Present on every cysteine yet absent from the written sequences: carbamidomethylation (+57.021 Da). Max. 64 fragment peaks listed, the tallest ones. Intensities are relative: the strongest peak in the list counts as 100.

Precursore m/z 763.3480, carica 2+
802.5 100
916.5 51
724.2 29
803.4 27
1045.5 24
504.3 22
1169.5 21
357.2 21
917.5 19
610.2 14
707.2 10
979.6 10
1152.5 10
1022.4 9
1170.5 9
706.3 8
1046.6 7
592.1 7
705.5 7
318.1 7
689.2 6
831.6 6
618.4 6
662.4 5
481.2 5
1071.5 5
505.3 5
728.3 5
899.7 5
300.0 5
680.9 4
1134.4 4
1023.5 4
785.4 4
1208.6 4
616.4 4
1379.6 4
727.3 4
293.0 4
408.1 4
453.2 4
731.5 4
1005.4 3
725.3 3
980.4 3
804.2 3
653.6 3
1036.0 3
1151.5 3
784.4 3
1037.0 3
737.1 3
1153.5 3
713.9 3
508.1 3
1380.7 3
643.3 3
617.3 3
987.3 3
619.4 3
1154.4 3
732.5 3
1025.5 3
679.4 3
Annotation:
m/z 357.2: y3 +PIK
m/z 504.3: y4 +F
m/z 618.4: y5 +N
m/z 705.5: y6 +S
m/z 802.5: y7 +P
m/z 916.5: y8 +N
m/z 1045.5: y9 +E
m/z 1208.6: y10 +Y
m/z 662.4: y11++ +D
m/z 318.1: b3 +DSD
m/z 481.2: b4 +Y
m/z 610.2: b5 +E
m/z 724.2: b6 +N
m/z 1022.4: b9 +PSN
m/z 1169.5: b10 +F
m/z 1379.6: b12 +PI
m/z 784.4: y7-H2O
m/z 785.4: y7-NH3
m/z 300.0: b3-H2O
m/z 592.1: b5-H2O
m/z 707.2: b6-NH3
m/z 1005.4: b9-NH3
m/z 1151.5: b10-H2O
m/z 1152.5: b10-NH3
m/z 453.2: a4
m/z 706.3: b6-H2O or y12++
m/z 505.3: y4 13C
m/z 619.4: y5 13C
m/z 725.3: b6 13C
m/z 803.4: y7 13C
m/z 917.5: y8 13C
m/z 1023.5: b9 13C
m/z 1046.6: y9 13C
m/z 1153.5: b10-NH3 13C
m/z 1170.5: b10 13C
m/z 1380.7: b12 13C
Assignment: DSDYENPSNFPIK
Certainty: 90%
Formula: C67H96N16O25
Calculated mass: 1524.6733 Da
Precursor mass error: +5.4 ppm
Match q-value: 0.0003
Organism: Mesomycoplasma hyopneumoniae
Observed mass: 1524.681 Da

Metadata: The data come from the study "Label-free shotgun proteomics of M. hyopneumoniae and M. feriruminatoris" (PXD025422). The study covers Mesomycoplasma hyopneumoniae 232 and Mycoplasma feriruminatoris. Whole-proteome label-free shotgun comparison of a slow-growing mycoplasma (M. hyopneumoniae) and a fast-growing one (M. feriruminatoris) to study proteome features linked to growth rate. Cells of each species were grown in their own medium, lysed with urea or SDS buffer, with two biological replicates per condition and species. Conditions of this sample: strain: 232; material: cells; medium: Hayflick medium without glucose with 0.5% sodium pyruvate; time: 48 h growth. Protein digestion was performed with trypsin. The fragmentation method was CID, and the measurements were made on LTQ Orbitrap Velos. MS2 resolution: low (0.5 m/z tolerance).